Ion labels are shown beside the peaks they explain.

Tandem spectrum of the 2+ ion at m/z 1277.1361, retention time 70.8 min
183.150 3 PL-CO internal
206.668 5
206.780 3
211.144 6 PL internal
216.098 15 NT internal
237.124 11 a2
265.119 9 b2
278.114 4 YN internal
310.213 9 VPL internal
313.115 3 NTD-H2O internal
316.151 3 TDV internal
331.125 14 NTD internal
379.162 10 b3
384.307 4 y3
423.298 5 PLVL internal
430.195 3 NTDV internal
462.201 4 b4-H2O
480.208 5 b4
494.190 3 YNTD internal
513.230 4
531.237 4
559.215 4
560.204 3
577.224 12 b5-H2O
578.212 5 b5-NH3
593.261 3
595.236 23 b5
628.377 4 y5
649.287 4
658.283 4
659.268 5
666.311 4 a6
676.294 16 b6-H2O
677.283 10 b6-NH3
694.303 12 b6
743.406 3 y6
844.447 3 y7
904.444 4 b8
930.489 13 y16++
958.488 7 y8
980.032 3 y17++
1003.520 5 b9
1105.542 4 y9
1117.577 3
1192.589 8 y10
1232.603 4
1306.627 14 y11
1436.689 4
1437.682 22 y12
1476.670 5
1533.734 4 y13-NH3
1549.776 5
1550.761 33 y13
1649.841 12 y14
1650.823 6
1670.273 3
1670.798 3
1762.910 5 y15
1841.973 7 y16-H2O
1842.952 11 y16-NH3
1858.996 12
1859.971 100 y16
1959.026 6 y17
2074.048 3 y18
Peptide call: TYNTDVPLVLMNSFNTDEDTK[Label:2H(4)]K[Label:2H(4)] (confident, 99%)
Formula: C110H165[2H]8N27O40S | Calculated mass: 2552.2556 Da | Error: +0.8 ppm | Matched intensity: 85% | Backbone bonds with an ion: 17 of 21 | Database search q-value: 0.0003 | Source protein: UTP--glucose-1-phosphate uridylyltransferase (UGP2, Q16851) | Position in protein: 152-173 | Protein's organism: Homo sapiens | Residues the ladder does not order: T1-Y2, E18-D19, T20-K22

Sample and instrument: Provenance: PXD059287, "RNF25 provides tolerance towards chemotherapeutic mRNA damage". Taxon: Homo sapiens. Conditions of this sample: strain: HAP1; material: cells; dose: 5 µM; time: 4 hours; extract: diGly (ubiquitin remnant) peptide enrichment. Enzyme used for proteolysis: trypsin. Run on Q Exactive Plus, fragmented with HCD.